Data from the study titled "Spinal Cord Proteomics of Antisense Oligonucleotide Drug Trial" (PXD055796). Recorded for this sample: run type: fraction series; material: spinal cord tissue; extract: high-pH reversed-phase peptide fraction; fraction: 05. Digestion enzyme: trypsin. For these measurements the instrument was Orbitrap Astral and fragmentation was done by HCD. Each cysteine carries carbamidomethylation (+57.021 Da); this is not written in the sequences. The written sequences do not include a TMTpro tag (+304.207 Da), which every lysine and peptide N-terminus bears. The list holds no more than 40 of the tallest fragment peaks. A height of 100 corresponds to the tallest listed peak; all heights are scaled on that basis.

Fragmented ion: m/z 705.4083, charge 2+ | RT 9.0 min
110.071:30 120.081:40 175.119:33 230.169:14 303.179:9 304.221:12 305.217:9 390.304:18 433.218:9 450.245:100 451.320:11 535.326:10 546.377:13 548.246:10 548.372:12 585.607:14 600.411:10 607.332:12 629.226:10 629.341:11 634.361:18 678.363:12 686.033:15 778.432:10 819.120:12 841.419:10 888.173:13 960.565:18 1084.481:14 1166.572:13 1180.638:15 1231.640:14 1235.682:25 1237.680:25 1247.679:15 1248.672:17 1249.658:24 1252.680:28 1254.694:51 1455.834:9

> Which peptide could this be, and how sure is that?
LTVNLDFQR - strong, 95%

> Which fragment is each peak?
[(450.245, "y3"), (120.081, "F immonium"), (175.119, "y1"), (1235.682, "b8"), (960.565, "b6"), (390.304, "a1"), (678.363, "y5"), (600.411, "b3-H2O"), (548.246, "y4-NH3"), (303.179, "y2"), (433.218, "y3-NH3"), (305.217, "cleaved tag")]

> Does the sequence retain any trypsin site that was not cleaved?
Missed sites: 0.

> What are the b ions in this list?
b6 and b8.

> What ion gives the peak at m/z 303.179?
The peak at m/z 303.179 is y2: the last 2 residues (QR), charge 1+.

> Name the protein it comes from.
Acid ceramidase (ASAH1, Q13510), residues 185 to 193.